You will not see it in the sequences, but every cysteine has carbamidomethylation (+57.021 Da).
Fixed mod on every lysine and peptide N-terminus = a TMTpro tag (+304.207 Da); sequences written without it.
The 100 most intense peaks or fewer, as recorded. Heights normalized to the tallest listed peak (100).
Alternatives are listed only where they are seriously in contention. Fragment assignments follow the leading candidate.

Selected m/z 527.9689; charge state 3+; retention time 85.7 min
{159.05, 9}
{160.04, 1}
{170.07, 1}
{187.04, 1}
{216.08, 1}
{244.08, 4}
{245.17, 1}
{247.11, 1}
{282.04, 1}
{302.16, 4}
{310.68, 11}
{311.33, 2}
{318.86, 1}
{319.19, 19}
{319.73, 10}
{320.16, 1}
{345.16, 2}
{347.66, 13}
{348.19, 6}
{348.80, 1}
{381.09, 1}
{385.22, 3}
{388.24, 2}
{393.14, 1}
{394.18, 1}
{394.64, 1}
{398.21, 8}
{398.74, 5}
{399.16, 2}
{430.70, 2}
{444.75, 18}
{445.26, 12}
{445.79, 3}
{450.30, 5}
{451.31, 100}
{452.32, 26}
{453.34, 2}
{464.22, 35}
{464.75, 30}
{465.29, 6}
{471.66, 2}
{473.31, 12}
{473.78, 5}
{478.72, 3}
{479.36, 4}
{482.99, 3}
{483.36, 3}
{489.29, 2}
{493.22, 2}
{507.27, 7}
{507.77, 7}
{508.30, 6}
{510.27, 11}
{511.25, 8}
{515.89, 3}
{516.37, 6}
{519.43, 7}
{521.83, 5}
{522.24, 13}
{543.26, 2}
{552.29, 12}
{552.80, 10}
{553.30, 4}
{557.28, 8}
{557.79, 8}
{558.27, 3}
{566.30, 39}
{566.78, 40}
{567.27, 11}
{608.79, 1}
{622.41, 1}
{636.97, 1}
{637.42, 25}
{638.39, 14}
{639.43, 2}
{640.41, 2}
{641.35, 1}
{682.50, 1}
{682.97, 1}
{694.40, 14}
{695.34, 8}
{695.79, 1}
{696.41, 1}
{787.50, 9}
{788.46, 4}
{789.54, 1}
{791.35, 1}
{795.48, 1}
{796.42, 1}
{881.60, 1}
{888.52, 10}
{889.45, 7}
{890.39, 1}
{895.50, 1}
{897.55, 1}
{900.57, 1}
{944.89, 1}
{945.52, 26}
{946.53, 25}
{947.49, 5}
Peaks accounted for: 451.31 is y1 +K, 637.42 is y2 +W, 319.19 is y2²⁺, 694.40 is y3 +G, 347.66 is y3²⁺, 398.21 is y4²⁺ +T, 787.50 is b4, 888.52 is b5 +T, 444.75 is b5²⁺, 945.52 is b6 +G, 473.31 is b6²⁺, 566.78 is b7²⁺ +W, 385.22 is b4-H2O²⁺, 464.22 is b6-H2O²⁺, 557.28 is b7-H2O²⁺, 522.24 is prec-H2O³⁺, 159.05 is imm. W, 452.32 is y1 M+1, 638.39 is y2 M+1, 695.34 is y3 M+1, 788.46 is b4 M+1, 889.45 is b5 M+1
Peptide: TFSFTGWK, 0.99
Mods: only the fixed ones | Formula: C64[13C]14H114N12[15N]4O18 | Precursor error: +0.0 ppm | Share of listed intensity explained: 55% | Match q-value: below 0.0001 | Precursor neutral mass: 1580.885 Da

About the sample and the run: Taxon: Streptomyces formicae. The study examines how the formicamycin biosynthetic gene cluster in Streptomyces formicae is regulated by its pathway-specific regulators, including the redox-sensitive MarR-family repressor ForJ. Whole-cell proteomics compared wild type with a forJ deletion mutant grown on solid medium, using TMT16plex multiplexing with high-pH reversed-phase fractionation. enzyme=trypsin. Spectra were recorded on Orbitrap Eclipse using CID fragmentation. Fragments were measured at unit resolution, so match them within 0.5 m/z.